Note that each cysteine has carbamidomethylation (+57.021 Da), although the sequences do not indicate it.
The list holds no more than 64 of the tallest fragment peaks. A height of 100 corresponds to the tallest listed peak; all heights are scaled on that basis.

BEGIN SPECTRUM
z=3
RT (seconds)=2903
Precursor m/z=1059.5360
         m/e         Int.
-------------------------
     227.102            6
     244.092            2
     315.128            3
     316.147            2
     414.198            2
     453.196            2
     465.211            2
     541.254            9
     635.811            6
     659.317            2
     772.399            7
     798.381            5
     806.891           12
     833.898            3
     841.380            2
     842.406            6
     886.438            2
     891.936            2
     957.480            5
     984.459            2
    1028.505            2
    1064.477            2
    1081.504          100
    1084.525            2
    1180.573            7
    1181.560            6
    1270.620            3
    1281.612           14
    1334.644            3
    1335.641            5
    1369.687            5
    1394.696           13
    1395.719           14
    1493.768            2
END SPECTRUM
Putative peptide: KAQEMAINAAGNAVNEAVITVPGYFNQAER
ID confidence: 0.90
Could also be: -
Modified residues: none
Calculated monoisotopic mass: 3175.5720 Da
Error: +4.4 ppm
Explained intensity: 86%
Bonds covered: 14 of 29
Neutral mass: 3175.586 Da
Residues the ladder does not order: K1-A6, G11-A13, N15-E16, G23-R30
Fragment annotation:
| m/z | ion |
|---|---|
| 1081.50 | y9 |
| 1281.61 | y11 |
| 1394.70 | y12 |
| 806.89 | b16^2+ |
| 541.25 | y9^2+ |
| 1180.57 | y10 |
| 772.40 | b7 |
| 1181.56 | b12-H2O |
| 635.81 | b13^2+ |
| 842.41 | b17^2+ |
| 1369.69 | b14 |
| 798.38 | b16-NH3^2+ |
| 957.48 | b9 |
| 833.90 | b17-NH3^2+ |
| 315.13 | internal NEA |
| 1270.62 | b13 |
| 891.94 | b18^2+ |
| 1028.51 | b10 |
| 1493.77 | y13 |
| 659.32 | b6 |
| 244.09 | internal NE |
| 984.46 | y8 |
| 1064.48 | y9-NH3 |
| 886.44 | b8 |
| 414.20 | internal AVNE |
| 465.21 | internal PGYF |

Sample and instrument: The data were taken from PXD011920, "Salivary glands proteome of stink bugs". Recorded for this sample: material: salivary glands (mature females); extract: soluble protein, trypsin digest. Enzyme used for proteolysis: trypsin. Instrument for these spectra: Q Exactive Plus.